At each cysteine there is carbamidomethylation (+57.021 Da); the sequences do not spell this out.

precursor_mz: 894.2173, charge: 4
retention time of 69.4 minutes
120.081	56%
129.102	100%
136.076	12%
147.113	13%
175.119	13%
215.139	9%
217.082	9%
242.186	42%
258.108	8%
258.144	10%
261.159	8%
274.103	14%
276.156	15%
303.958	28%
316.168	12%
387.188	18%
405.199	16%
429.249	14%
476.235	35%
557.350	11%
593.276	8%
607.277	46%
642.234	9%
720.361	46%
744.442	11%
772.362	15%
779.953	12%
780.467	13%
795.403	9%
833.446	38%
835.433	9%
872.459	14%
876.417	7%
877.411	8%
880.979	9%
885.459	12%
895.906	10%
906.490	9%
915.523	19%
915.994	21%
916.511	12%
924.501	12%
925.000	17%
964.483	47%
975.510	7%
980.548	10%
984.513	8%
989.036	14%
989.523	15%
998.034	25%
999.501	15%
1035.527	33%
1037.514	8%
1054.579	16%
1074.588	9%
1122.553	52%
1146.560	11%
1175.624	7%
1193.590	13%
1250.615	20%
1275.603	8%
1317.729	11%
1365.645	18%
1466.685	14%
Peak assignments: 120.081 = immonium F, 129.102 = y1-H2O+, 136.076 = immonium Y, 147.113 = y1+, 215.139 = int LT, 217.082 = int TD, 242.186 = b2+, 258.108 = int AAN(+0.98), 258.144 = y2-H2O+, 261.159 = int FI, 274.103 = int AN(+0.98)S, 276.156 = y2+, 316.168 = int PAF, 387.188 = y3-H2O+, 405.199 = y3+, 429.249 = int PAFI, 476.235 = y4+, 557.350 = b5+, 607.277 = y5+, 720.361 = y6+, 744.442 = b14++, 779.953 = b15++, 833.446 = y7+, 872.459 = b17-NH3++, 880.979 = b17++, 915.994 = b18-NH3++, 924.501 = b18++, 925.000 = b18++ isotope, 964.483 = y8+, 989.036 = b19-H2O++, 989.523 = b19-NH3++, 998.034 = b19++, 1035.527 = y9+, 1054.579 = b20++, 1122.553 = y10+, 1193.590 = y11+, 1250.615 = y12+, 1365.645 = y13+, 1466.685 = y14+
Call: LKPAFIKPYGTVTAAN(+0.98)SSFLTDGASAMLIMAEEK
Match probability: 95%
Modifications: deamidation on N16 | Elemental formula: C161H257N37O50S2 | Precursor mass error: +7.1 ppm | Share of listed intensity explained: 76% | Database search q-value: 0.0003 | Protein's organism: Homo sapiens

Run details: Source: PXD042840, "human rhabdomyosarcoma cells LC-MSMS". Source species: Homo sapiens. Sample details: run type: blank. Proteolysis: trypsin. Fragmentation: HCD; instrument: Q Exactive HF.